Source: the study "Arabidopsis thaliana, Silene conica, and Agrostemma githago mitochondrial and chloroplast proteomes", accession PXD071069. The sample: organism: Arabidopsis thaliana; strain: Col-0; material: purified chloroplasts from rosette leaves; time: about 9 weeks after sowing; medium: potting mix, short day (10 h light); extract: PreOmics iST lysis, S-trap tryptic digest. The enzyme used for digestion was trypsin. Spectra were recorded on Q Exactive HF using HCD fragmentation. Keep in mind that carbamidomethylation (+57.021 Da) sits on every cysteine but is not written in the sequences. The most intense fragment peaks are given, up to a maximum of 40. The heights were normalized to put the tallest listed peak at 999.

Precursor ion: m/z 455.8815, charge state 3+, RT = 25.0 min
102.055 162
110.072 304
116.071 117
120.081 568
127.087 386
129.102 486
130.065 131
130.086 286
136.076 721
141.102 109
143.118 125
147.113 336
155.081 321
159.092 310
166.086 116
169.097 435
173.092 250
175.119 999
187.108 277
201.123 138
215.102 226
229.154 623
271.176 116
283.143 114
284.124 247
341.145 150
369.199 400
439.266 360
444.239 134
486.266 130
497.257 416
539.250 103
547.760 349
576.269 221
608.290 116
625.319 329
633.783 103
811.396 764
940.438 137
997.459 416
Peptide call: VDGPGEWQQGHR (0.99)
Modified residues: none
Explained intensity: 56%
Stretches of unproven order: G10-H11
Identified fragments:
102.055 162 imm(E)
110.072 304 imm(H)
116.071 117 n/a
120.081 568 n/a
127.087 386 GP-CO internal
129.102 486 n/a
130.065 131 n/a
130.086 286 n/a
136.076 721 n/a
141.102 109 n/a
143.118 125 n/a
147.113 336 n/a
155.081 321 GP internal
159.092 310 imm(W)
166.086 116 n/a
169.097 435 n/a
173.092 250 n/a
175.119 999 y1
187.108 277 a2
201.123 138 n/a
215.102 226 b2
229.154 623 n/a
271.176 116 n/a
283.143 114 n/a
284.124 247 PGE internal
341.145 150 GPGE internal
369.199 400 y3
439.266 360 n/a
444.239 134 n/a
486.266 130 n/a
497.257 416 y4
539.250 103 y9-NH3^2
547.760 349 y9^2
576.269 221 y10^2
608.290 116 y5-NH3
625.319 329 y5
633.783 103 y11^2
811.396 764 y6
940.438 137 y7
997.459 416 y8